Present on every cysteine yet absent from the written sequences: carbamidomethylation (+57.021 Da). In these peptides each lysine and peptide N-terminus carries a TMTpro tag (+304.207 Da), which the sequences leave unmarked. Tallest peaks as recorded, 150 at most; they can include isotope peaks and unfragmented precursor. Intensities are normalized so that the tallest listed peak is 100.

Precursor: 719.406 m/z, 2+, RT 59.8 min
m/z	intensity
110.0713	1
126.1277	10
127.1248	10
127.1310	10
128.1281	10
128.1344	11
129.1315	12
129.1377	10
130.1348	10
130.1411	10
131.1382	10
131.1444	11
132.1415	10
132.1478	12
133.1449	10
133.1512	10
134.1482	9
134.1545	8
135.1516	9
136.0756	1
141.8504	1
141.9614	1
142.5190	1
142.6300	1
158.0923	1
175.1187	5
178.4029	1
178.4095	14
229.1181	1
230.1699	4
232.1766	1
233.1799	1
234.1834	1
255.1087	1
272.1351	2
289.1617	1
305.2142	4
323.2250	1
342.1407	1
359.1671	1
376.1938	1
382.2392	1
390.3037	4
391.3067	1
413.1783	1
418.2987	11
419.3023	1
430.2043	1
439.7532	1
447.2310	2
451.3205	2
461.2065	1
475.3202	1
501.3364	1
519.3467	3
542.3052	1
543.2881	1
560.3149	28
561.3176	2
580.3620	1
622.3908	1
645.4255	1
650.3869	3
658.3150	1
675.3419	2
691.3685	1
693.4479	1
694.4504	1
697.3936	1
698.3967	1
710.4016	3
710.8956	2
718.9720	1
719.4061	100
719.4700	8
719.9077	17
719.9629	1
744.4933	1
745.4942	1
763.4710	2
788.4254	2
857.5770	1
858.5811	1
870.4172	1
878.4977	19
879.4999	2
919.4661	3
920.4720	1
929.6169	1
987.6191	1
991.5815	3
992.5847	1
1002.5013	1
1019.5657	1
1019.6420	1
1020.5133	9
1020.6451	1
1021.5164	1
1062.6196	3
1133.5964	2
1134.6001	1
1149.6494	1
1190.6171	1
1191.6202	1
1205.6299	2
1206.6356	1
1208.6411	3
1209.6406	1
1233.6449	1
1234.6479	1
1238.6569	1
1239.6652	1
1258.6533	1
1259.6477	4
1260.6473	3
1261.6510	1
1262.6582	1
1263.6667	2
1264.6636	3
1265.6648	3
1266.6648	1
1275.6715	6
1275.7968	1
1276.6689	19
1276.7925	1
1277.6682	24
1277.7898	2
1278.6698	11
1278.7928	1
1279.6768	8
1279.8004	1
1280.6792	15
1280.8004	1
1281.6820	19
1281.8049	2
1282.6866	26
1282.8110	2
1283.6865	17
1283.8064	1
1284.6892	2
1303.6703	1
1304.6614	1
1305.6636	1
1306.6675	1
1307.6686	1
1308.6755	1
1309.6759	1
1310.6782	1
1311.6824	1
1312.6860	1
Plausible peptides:
  LTMLDIASNR	secure
Modifications: only the fixed ones; Backbone bonds with an ion: 9 of 9; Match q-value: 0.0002; Protein match: Protein phosphatase 1 regulatory subunit 7 (PPP1R7, Q15435); Position in protein: 276-285; Taxon: Homo sapiens; Measured neutral mass: 1436.797 Da; Order not shown by the fragments: none
Labelled peaks: 175.12 = y1, 289.16 = y2, 376.19 = y3, 447.23 = y4, 560.31 = y5, 675.34 = y6, 788.43 = y7, 919.47 = y8, 1020.51 = y9, 418.30 = b1, 519.35 = b2, 650.39 = b3, 763.47 = b4, 878.50 = b5, 991.58 = b6, 1062.62 = b7, 1149.65 = b8, 158.09 = y1-NH3, 272.14 = y2-NH3, 359.17 = y3-NH3, 430.20 = y4-NH3, 542.31 = y5-H2O, 543.29 = y5-NH3, 658.32 = y6-NH3, 1002.50 = y9-H2O, 501.34 = b2-H2O, 390.30 = a1, 622.39 = a3, 710.40 = prec-H2O^2, 719.41 = prec^2, 461.21 = TMLD internal, 305.21 = tag ion, 126.13 = reporter, 127.12 = reporter, 127.13 = reporter, 128.13 = reporter, 128.13 = reporter, 129.13 = reporter, 129.14 = reporter, 130.13 = reporter, 130.14 = reporter, 131.14 = reporter, 131.14 = reporter, 132.14 = reporter, 132.15 = reporter, 133.14 = reporter, 133.15 = reporter, 134.15 = reporter, 134.15 = reporter, 135.15 = reporter, 391.31 = a1 iso1, 419.30 = b1 iso1, 561.32 = y5 iso1, 719.91 = prec^2 iso1, 879.50 = b5 iso1, 920.47 = y8 iso1, 992.58 = b6 iso1, 1021.52 = y9 iso1

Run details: Sample: Homo sapiens. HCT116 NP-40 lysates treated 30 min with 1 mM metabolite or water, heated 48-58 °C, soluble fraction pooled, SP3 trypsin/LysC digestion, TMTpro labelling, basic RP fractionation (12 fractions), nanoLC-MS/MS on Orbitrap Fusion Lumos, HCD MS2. The sample: strain: HCT116; material: cell lysate; extract: soluble fraction after 48-58 °C heat gradient; multiplexed treatments: water control, O-acetyl-ADP-ribose, ADP-ribose, nicotinamide, NAD, AMP (1 mM each). Proteolysis: trypsin. Instrument: Orbitrap Fusion Lumos; fragmentation: HCD.